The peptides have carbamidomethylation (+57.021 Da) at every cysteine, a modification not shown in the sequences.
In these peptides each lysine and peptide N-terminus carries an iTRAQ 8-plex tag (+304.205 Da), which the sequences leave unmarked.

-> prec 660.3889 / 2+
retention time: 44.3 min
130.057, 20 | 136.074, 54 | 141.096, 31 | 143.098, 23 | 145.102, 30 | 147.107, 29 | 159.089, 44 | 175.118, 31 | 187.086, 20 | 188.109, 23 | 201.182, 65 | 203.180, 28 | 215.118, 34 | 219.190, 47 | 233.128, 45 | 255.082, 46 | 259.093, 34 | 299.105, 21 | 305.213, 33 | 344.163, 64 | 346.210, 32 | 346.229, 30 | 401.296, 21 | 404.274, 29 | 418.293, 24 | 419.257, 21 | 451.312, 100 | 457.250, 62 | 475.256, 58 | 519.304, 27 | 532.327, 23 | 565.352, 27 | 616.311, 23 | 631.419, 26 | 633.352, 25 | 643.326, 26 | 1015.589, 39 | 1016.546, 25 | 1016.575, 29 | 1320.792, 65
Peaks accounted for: no ion series assigned
ID: no reliable match
Neutral mass: 1318.763 Da

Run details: Biological source: Arachis hypogaea. Sample conditions: run type: fraction series; material: shell; extract: high-pH reversed-phase peptide fraction; itraq channels: mixed treatment conditions. Protease used: trypsin. Recorded on TripleTOF 5600.